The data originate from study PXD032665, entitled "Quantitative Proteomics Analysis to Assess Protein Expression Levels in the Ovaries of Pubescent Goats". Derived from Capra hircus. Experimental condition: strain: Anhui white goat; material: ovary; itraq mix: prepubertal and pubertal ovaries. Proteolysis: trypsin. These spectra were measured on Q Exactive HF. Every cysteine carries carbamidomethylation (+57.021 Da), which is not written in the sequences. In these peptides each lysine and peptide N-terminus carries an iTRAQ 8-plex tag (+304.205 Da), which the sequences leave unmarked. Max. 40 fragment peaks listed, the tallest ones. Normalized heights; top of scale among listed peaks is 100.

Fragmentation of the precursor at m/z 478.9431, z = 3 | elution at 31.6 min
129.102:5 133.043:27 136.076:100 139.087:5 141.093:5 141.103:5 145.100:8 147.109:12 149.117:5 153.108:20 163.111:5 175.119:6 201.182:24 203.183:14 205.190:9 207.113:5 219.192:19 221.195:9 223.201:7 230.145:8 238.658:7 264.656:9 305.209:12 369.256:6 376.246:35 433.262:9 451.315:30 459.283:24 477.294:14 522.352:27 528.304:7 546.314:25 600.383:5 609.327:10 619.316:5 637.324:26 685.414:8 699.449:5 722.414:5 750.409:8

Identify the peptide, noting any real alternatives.
ATCLYAK
Reliability: 0.99

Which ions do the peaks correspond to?
- 133.043: imm(C(cam))
- 136.076: imm(Y)
- 305.209: whole tag
- 376.246: b_1
- 451.315: y_1
- 459.283: b_2-H2O
- 477.294: b_2
- 522.352: y_2
- 609.327: a_3
- 619.316: b_3-H2O
- 637.324: b_3
- 685.414: y_3
- 722.414: a_4
- 750.409: b_4